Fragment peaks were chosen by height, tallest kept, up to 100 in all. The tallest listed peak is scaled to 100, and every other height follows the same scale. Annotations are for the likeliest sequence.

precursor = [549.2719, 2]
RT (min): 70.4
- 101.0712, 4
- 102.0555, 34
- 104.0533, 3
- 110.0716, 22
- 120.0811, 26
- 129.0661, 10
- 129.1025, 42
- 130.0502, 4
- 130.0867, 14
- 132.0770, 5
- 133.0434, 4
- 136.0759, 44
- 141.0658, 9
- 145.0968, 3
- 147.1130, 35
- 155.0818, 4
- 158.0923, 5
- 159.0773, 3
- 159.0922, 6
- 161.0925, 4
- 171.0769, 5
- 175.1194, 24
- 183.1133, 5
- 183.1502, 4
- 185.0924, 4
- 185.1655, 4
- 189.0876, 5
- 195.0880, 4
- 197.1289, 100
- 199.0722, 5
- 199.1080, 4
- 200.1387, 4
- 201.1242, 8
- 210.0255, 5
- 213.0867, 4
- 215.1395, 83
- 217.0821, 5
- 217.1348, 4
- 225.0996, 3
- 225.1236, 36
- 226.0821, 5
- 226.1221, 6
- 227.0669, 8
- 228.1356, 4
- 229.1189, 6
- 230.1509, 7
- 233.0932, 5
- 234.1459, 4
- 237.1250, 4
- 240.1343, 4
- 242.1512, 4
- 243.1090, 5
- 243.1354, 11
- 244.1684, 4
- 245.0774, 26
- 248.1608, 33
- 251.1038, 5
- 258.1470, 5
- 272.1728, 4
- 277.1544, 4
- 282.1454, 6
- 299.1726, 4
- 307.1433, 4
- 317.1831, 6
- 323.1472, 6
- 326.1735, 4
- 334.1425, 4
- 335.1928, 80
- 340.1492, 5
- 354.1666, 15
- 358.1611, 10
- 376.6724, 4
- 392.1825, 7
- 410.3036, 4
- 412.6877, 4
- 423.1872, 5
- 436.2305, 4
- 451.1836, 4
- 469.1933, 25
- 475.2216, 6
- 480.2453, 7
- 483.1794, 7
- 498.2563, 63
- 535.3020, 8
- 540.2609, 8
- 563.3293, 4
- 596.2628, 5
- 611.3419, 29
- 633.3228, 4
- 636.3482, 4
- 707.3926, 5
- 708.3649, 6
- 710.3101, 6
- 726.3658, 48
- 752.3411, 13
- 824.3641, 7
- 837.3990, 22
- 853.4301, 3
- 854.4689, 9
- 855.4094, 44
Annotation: y_1 +K (147.11); y_2 +T (248.16); y_3 +S (335.19); y_4 +Y (498.26); y_5 +L (611.34); y_6 +D (726.37); y_7 +E (855.41); b_2 +EL (243.14); y_1-H2O (129.10); y_1-NH3 (130.09); y_2-H2O (230.15); y_3-H2O (317.18); y_4-H2O (480.25); y_7-H2O (837.40); b_2-H2O (225.12); b_3-H2O (354.17); b_4-H2O (469.19); a_1 (102.06); a_2 (215.14); ST-CO internal (161.09); ST-H2O internal (171.08); ST internal (189.09); DL-CO internal (201.12); ED-CO internal (217.08); ED-H2O internal (227.07); DL internal (229.12); YS-H2O internal (233.09); ED internal (245.08); YS internal (251.10); LY internal (277.15); LED-H2O internal (340.15); LED internal (358.16); DLY internal (392.18); imm(Y) (136.08)
Sequences that fit: {"ELEDLYSTK": 0.99}
Modified residues: none; Chemical formula: C48H76N10O19; Monoisotopic mass: 1096.5288 Da; Error: +0.4 ppm; Matched intensity: 62%; Backbone bonds with an ion: 7 of 8; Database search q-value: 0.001; From protein: Myosin motor domain-containing protein (DPMN_026642, A0A9D4RDQ0); Location: 1405-1413; Precursor neutral mass: 1096.529 Da; Residues the ladder does not order: E1-L2

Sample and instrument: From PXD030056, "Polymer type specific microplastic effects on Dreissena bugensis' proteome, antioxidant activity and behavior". Species: Dreissena rostriformis bugensis. Proteins were subjected to digestion with trypsin. These spectra were measured on Q Exactive HF-X.